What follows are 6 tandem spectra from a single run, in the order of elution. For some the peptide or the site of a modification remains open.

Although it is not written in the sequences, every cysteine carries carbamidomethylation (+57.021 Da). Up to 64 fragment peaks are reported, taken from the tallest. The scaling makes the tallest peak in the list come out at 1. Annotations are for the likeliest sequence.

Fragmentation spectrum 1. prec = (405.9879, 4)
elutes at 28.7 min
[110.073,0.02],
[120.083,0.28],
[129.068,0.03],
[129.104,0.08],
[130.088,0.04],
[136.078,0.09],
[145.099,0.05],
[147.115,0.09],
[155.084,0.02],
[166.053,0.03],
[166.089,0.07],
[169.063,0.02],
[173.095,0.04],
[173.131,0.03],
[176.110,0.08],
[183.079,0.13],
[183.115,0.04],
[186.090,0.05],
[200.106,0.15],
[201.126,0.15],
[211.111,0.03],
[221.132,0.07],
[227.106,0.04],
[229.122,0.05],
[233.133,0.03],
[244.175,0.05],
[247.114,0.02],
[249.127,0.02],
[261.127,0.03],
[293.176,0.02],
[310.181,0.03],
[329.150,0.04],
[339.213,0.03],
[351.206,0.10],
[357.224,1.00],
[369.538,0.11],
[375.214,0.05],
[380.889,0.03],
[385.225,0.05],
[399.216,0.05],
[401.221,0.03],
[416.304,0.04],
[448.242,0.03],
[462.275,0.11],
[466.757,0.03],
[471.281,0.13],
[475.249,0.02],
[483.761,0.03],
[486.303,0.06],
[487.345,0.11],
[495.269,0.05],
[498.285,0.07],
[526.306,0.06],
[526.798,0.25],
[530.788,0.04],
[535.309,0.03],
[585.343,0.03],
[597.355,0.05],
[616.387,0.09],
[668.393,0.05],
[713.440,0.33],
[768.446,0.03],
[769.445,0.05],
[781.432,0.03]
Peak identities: -
Best match: none found

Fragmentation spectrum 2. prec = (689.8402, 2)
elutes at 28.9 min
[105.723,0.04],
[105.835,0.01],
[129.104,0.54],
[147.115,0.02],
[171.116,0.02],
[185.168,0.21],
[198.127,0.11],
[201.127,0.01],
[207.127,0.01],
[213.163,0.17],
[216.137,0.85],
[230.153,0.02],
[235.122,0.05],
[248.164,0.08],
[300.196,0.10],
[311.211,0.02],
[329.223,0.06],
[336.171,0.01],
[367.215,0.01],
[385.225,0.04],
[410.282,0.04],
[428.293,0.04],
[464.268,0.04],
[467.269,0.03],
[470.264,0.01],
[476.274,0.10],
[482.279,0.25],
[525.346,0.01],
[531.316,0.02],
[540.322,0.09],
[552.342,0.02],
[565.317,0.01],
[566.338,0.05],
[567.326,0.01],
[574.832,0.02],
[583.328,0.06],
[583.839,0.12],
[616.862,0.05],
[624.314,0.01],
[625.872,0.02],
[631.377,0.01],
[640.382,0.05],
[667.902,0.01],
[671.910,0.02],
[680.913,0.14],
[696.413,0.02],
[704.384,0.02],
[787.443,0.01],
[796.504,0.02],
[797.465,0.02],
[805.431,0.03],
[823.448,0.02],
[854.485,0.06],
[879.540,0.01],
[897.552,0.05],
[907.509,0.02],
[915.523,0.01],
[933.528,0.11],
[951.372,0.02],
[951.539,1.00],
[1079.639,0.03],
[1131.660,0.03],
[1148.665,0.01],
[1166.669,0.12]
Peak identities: -
Best match: unknown

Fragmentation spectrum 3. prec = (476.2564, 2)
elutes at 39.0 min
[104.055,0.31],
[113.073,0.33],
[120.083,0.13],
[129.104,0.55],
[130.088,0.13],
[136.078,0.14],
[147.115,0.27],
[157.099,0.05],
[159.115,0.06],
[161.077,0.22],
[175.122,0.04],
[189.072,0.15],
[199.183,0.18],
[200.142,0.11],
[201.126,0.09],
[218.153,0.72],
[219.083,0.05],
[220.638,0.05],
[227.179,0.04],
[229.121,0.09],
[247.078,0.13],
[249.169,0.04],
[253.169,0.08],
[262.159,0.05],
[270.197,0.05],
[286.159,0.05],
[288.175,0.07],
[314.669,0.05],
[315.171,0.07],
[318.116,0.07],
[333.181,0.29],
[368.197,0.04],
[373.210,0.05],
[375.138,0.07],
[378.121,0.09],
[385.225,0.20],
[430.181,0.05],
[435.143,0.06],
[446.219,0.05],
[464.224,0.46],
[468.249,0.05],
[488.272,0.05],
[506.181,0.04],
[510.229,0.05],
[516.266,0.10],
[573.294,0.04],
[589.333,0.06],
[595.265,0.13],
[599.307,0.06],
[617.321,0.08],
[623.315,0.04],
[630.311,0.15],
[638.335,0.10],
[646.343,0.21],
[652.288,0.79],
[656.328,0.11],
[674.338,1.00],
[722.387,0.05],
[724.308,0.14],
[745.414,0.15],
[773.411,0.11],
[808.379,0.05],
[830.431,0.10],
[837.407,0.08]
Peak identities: imm M (104.055), y1-H2O (129.104), y1-NH3 (130.088), y1 (147.115), a2 (201.126), b2 (229.121), y4 (510.229), y5 (623.315), y6 (722.387), y7-CH4SO (773.411), y7 (837.407)
Best match: IDVLSM(+15.99)EK as its M+1 isotope
Match confidence: 0.90

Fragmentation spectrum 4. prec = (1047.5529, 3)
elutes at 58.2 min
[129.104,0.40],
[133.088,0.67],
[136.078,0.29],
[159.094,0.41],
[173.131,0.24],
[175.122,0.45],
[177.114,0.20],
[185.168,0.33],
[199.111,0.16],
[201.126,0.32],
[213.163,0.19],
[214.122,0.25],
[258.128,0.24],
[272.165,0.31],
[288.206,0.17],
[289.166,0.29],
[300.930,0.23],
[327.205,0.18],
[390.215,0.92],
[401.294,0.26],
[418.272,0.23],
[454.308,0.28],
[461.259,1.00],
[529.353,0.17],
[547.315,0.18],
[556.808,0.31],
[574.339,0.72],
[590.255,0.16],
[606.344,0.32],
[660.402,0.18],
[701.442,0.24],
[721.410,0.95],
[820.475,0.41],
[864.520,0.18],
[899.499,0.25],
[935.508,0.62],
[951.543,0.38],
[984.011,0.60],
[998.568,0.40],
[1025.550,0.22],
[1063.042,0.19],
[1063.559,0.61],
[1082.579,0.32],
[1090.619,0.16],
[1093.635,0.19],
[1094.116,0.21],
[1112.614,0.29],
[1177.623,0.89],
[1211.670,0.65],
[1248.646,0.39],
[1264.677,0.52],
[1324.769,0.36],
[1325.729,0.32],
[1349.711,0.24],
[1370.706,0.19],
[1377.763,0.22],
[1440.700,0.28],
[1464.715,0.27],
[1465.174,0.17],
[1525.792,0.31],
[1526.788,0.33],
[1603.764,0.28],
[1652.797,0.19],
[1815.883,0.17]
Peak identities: imm Y (136.078), y1 (175.122), b3-NH3 2+ (177.114), internal LV-CO (185.168), internal LV (213.163), internal VN (214.122), y2 (289.166), internal LVN (327.205), y3 (390.215), y4 (461.259), b10 2+ (556.808), y5 (574.339), b11 2+ (606.344), y6 (721.410), y7 (820.475), b8 (899.499), y8 (935.508), b9 (998.568), y19-NH3 2+ (1063.042), y9 (1063.559), b10 (1112.614), y21 2+ (1177.623), b11 (1211.670), y11 (1248.646), b12 (1324.769), y12 (1349.711), y13 (1464.715), y15 (1652.797), y16 (1815.883)
Best match: LKQATDELVNVIYSTDTANQDVFLATNR as its M+1 isotope
Match confidence: 0.98

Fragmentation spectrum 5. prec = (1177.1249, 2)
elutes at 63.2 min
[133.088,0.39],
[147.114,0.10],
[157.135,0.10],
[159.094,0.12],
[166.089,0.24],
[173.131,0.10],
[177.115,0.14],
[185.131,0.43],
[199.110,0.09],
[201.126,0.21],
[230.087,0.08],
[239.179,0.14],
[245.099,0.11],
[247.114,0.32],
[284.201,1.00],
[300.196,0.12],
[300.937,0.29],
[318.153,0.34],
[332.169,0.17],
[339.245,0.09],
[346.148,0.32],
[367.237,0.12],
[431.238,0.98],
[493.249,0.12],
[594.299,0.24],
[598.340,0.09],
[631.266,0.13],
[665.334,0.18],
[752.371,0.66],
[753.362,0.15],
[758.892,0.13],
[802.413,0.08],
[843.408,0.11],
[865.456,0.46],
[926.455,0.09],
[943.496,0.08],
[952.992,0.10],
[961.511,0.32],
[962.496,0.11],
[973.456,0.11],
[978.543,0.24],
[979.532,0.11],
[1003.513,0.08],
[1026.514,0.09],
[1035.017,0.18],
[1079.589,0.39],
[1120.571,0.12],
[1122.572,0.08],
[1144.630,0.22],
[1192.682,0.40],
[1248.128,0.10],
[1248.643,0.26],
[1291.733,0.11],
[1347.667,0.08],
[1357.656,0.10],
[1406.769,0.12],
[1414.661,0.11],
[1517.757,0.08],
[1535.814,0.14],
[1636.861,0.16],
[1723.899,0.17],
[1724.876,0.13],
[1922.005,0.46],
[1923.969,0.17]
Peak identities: y1 (147.114), a2 (157.135), internal LS-CO (173.131), b2 (185.131), internal PT (199.110), internal LS (201.126), internal M(+15.99)P (245.099), internal VM(+15.99) (247.114), b3 (284.201), internal AVM(+15.99) (318.153), internal M(+15.99)PT (346.148), b4-CH4SO (367.237), b4 (431.238), y4 (493.249), y5 (594.299), internal PTSTED (631.266), y6 (665.334), y7 (752.371), y8 (865.456), y18-NH3 2+ (952.992), y18 2+ (961.511), y9 (978.543), y19-NH3 2+ (1026.514), y19 2+ (1035.017), y10 (1079.589), y11 (1192.682), y12 (1291.733), y13 (1406.769), y14 (1535.814), y15 (1636.861), y16 (1723.899), y18 (1922.005)
Best match: IAVM(+15.99)PTSTEDVLTLLSATNTMK as its M+1 isotope
Match confidence: 0.99

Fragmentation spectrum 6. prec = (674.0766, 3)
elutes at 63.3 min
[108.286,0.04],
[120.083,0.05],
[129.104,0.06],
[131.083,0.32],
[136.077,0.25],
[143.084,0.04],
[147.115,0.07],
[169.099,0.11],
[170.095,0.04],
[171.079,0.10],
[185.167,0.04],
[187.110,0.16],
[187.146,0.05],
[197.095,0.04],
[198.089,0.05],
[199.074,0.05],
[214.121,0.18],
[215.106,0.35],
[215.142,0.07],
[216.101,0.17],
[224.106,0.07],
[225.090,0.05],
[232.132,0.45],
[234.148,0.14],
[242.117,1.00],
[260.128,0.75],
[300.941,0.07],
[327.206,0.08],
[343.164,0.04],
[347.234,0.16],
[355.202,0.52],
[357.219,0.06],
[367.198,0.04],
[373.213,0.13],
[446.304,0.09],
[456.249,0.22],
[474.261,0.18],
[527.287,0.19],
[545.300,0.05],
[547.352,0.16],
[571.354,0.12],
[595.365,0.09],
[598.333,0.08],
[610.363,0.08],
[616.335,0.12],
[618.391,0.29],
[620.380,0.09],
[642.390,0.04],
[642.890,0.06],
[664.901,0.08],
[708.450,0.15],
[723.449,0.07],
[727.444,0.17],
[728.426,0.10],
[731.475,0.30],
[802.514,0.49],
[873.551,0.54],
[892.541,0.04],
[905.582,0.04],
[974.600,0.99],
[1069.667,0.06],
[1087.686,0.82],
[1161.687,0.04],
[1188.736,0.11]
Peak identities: y1-H2O (129.104), y1 (147.115), y5 (571.354), b5 (595.365), b6 (708.450), y7 (727.444), b8 (892.541), b11-H2O (1161.687)
Best match: RIPIDIPSLSSLGVPDVLK as its M+1 isotope
Match confidence: 0.55

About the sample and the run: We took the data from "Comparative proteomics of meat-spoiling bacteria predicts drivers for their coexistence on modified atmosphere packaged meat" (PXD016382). Experimental condition: material: bacterial cells; medium: meat simulation medium; time: exponential growth phase. Peptides were produced with trypsin as the protease. The spectra come from Q Exactive HF-X, and fragmentation was by HCD.